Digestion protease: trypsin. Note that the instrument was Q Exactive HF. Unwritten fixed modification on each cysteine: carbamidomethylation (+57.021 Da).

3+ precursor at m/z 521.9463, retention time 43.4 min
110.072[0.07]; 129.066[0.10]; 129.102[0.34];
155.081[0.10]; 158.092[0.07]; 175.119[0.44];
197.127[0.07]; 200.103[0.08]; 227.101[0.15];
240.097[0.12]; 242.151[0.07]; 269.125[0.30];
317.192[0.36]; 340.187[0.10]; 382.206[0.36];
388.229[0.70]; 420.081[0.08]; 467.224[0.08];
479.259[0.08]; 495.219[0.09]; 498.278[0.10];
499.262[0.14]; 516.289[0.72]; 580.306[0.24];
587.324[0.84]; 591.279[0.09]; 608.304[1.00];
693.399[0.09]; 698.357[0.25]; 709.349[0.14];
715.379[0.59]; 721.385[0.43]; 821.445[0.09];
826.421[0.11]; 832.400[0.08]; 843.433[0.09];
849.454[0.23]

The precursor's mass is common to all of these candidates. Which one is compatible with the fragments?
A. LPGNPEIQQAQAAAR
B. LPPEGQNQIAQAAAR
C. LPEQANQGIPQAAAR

A, that is, LPGNPEIQQAQAAAR. Counting the matched b and y ions gives 12 for A, 5 for B and 5 for C.

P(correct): 98%
Peak assignments: 155.081 = PG internal | 158.092 = y(1)-NH3 | 175.119 = y(1) | 200.103 = QA internal | 227.101 = PE internal | 242.151 = IQ internal | 269.125 = PGN internal | 317.192 = y(3) | 340.187 = PEI internal | 382.206 = b(4) | 388.229 = y(4) | 479.259 = b(5) | 495.219 = PGNPE internal | 499.262 = y(5)-NH3 | 516.289 = y(5) | 580.306 = a(6) | 587.324 = y(6) | 591.279 = b(6)-NH3 | 608.304 = b(6) | 698.357 = y(7)-NH3 | 715.379 = y(7) | 721.385 = b(7) | 821.445 = a(8) | 826.421 = y(8)-NH3 | 843.433 = y(8) | 849.454 = b(8)